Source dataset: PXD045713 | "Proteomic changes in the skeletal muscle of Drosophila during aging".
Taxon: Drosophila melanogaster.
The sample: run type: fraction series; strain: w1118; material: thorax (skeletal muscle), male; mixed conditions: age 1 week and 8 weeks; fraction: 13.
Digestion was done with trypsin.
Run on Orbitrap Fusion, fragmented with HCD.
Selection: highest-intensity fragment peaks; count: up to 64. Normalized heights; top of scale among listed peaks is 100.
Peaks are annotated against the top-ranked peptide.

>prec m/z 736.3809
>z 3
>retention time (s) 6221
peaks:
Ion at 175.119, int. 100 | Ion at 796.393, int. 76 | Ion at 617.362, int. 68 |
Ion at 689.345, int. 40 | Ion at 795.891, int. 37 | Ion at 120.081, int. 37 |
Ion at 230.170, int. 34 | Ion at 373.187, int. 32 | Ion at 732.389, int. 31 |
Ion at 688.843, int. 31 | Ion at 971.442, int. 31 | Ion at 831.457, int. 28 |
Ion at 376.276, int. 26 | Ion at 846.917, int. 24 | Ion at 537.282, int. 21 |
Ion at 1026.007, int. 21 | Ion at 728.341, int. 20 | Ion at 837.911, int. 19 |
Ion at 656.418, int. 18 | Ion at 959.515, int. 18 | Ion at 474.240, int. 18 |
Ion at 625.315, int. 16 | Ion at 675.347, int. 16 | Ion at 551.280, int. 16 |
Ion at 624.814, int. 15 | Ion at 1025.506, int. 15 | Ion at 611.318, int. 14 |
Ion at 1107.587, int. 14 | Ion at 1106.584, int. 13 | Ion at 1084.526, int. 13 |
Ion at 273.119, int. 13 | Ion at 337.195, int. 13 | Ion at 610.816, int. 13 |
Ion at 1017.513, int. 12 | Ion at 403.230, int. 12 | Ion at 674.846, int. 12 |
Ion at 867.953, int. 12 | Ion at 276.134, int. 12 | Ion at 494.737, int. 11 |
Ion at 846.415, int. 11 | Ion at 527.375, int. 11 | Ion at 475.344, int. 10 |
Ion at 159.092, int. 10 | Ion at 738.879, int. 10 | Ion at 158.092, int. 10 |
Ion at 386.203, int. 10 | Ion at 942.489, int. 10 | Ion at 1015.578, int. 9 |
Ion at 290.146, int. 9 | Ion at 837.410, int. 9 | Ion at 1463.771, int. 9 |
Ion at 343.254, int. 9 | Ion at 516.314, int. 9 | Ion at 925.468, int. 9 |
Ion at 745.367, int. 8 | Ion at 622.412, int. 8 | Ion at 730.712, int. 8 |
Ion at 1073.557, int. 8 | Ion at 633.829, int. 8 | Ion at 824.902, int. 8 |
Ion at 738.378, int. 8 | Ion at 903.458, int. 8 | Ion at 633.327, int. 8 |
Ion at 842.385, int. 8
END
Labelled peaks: y1 +R (175.119), y2 +D (290.146), y3 +I (403.230), y4 +I (516.314), y5 +T (617.362), y6 +D (732.389), y7 +V (831.457), y8 +Q (959.515), y9 +F (1106.584), b2 +(tmt)-ED (474.240), b4 +RD (745.367), b4 2+ (373.187), b6 2+ +WG (494.737), b7 2+ +L (551.280), b8 2+ +F (624.814), b9 2+ +Q (688.843), b10 2+ +V (738.378), b11 2+ +D (795.891), b12 2+ +T (846.415), y1-NH3 (158.092), y2-NH3 (273.119), y3-NH3 (386.203), y8-NH3 (942.489), b4-NH3 (728.341), b6-NH3 (971.442), b7-NH3 (1084.526), b12-H2O 2+ (837.410), parent-NH3 3+ (730.712), FQ internal (276.134), Imm-F (120.081), Imm-W (159.092), tag ion (230.170), b8 2+ isotope (625.315), b9 2+ isotope (689.345), b10 2+ isotope (738.879), y9 isotope (1107.587)
Possible sequences:
1. (tmt)-EDRDWGLFQVDTIIDR: 0.99
Modifications: a TMT 6/10/11-plex tag on the N-terminus | Precursor mass error: -0.6 ppm | Explained intensity: 65% | Protein match: Cytochrome b5-related protein (Cyt-b5-r, P19967) | Position in protein: 342-357